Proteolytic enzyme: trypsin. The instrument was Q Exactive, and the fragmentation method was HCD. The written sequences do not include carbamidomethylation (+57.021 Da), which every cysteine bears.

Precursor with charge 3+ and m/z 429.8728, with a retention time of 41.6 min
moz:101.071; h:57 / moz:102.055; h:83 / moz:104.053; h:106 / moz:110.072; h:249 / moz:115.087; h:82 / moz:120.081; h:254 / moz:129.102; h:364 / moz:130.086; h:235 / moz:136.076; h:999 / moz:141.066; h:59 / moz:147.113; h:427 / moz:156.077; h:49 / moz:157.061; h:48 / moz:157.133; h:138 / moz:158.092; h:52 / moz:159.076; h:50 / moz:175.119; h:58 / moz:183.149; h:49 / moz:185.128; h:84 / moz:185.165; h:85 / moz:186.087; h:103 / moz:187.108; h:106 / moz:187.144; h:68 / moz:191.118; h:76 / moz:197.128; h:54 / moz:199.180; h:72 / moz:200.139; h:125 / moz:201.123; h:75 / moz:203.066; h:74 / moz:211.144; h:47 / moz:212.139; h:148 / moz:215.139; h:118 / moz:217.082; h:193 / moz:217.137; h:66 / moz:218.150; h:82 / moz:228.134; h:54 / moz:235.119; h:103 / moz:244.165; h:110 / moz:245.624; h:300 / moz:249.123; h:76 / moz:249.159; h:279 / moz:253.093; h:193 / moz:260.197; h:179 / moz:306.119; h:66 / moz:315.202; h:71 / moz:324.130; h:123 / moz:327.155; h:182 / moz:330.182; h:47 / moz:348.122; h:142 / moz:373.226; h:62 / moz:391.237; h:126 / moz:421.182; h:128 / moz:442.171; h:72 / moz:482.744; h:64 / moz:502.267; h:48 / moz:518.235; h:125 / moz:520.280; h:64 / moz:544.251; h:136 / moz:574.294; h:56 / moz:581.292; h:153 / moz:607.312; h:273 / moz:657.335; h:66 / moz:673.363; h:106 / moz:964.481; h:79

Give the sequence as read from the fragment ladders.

The precursor's neutral mass is 1286.597 Da, given m/z 429.8728 and charge 3+.

y ions, from the C-terminus, starting at water plus a proton (19.018):
y1 147.113: +128.095 = K
y2 260.197: +113.084 = L/I
y3 391.237: +131.040 = M
y4 520.280: +129.043 = E
y5 607.312: +87.032 = S
y(n) 964.481: +357.169 = a stretch that the mass alone does not identify
Subtract the last y ion from the whole peptide (MH+): 323.12 = perhaps H + W (order unknown)

Reading the b ions from the N-terminus, with a proton (1.007) as the start:
b(n) 324.130: +323.123 = perhaps H + W (order unknown)
b(n) 421.182: +97.052 = P
b(n) 518.235: +97.053 = P

Across the two ladders, b 518.235 to the complement of y 607.312: 163.06 = Y

Result: <323.123>PPYSEMLK, incomplete where a mass is shown. L stands for leucine or isoleucine, which have the same mass.

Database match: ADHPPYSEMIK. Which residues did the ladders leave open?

- ADH: calculated 323.123, observed 323.123
Whole peptide: calculated 1286.597 Da, measured 1286.597.

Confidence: 99%
Explained peaks: immonium E at 102.055 | immonium M at 104.053 | immonium H at 110.072 | y1-18 at 129.102 | y1-17 at 130.086 | immonium Y at 136.076 | y1 at 147.113 | a2 at 159.076 | y2 at 260.197 | b3-18 at 306.119 | b3 at 324.130 | int SEM at 348.122 | y3-18 at 373.226 | y3 at 391.237 | b4 at 421.182 | y8^2 at 482.744 | y4-18 at 502.267 | b5 at 518.235 | y4 at 520.280 | y5 at 607.312 | y8 at 964.481